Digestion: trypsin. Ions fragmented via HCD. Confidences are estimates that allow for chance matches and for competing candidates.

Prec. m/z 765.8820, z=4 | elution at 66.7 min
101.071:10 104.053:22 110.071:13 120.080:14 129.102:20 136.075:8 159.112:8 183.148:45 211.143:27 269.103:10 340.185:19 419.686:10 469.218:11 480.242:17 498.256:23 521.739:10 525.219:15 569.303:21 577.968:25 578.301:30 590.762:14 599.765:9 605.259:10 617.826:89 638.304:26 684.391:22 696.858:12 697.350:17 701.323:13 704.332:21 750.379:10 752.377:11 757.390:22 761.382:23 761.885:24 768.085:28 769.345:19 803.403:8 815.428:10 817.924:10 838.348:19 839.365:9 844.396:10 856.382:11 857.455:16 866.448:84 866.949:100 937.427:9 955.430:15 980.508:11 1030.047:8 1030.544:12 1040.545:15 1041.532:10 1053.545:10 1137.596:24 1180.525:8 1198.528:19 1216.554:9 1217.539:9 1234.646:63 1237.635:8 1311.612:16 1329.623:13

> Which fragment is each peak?
101.071 = Imm-Q, 104.053 = Imm-M, 110.071 = Imm-H, 120.080 = Imm-F, 129.102 = y1-H2O, 183.148 = int(LP-CO), 211.143 = int(LP), 269.103 = b2, 340.185 = int(PIE), 419.686 = b8-H2O++, 469.218 = b9-H2O++, 498.256 = int(PIEGT), 521.739 = b10++, 525.219 = b5, 569.303 = y9++, 577.968 = y15+++, 578.301 = y15+++ iso1, 599.765 = b12-H2O++, 617.826 = y10++, 638.304 = b6, 684.391 = y5, 696.858 = y12++, 752.377 = y13-H2O++, 761.382 = y13++, 761.885 = y13++ iso1, 769.345 = b7, 815.428 = y6, 817.924 = y14++, 839.365 = b8-NH3, 856.382 = b8, 857.455 = y15-H2O++, 866.448 = y15++, 866.949 = y15++ iso1, 937.427 = b9-H2O, 955.430 = b9, 1040.545 = y8, 1053.545 = y19++, 1137.596 = y9, 1198.528 = b12-H2O, 1216.554 = b12, 1234.646 = y10, 1311.612 = b13-H2O, 1329.623 = b13

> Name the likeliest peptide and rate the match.
MHAGQLMSVSSSLPIEGTPPPQMPHFRK
Reliability: confident, 99%

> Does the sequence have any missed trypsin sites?
1, after R27.

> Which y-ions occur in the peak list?
y5, y6, y8, y9, y10, y12, y13, y14, y15 and y19.

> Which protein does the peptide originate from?
3'-5' exoribonuclease 1 (ERI1, Q8IV48), residues 322 to 349.